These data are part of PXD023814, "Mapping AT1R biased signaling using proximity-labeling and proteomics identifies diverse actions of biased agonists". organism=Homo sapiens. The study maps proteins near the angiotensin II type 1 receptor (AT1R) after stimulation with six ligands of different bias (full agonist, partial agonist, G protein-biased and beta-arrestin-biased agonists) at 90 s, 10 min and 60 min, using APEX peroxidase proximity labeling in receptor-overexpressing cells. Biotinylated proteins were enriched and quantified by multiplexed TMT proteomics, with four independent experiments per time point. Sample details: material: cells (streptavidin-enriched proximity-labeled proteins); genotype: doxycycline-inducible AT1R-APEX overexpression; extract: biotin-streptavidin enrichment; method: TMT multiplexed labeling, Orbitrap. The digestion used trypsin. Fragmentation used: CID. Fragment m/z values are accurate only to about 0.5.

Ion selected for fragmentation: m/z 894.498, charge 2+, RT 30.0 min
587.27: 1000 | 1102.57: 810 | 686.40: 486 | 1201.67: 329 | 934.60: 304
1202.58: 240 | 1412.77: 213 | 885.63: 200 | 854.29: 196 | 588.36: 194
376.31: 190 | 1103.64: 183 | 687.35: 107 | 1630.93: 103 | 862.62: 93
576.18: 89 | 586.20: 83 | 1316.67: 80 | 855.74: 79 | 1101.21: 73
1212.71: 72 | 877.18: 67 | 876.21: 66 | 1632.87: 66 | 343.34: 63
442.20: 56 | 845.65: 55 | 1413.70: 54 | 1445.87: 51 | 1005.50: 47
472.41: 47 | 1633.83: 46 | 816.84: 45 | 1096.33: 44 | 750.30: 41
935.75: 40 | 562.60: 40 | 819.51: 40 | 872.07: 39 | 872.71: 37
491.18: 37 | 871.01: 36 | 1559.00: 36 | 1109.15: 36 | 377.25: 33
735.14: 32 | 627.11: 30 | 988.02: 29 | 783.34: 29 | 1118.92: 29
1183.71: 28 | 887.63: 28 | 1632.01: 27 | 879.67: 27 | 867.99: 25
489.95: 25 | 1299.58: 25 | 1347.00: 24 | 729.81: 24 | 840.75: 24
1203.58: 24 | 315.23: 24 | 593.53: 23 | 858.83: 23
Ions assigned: 376.31 y1; 491.18 y2; 750.30 y5; 934.60 y7; 1005.50 y8; 1102.57 y9; 1201.67 y10; 1316.67 y11; 1445.87 y12; 343.34 b1; 472.41 b2; 587.27 b3; 686.40 b4; 783.34 b5; 1412.77 b12; 819.51 y6-H2O; 1183.71 y10-H2O; 1299.58 y11-NH3; 315.23 a1; 885.63 precursor-H2O^2; 377.25 y1 M+1; 588.36 b3 M+1; 687.35 b4 M+1; 935.75 y7 M+1; 1103.64 y9 M+1; 1202.58 y10 M+1; 1413.70 b12 M+1
Proposed peptides:
1) [TMT6plex]-IEDVPAPSTSADK[TMT6plex], probability 99%
Modifications: a TMT 6/10/11-plex tag on the N-terminus and a TMT 6/10/11-plex tag on K13
Chemical formula: C72[13C]8H132N16[15N]2O27
Calculated monoisotopic mass: 1786.9718 Da
Bond coverage: 9 of 12
From protein: Nuclear autoantigenic sperm protein (NASP, P49321)
Protein positions: 21-33
Species: Homo sapiens
Order taken from the database: P7-S8, T9-A11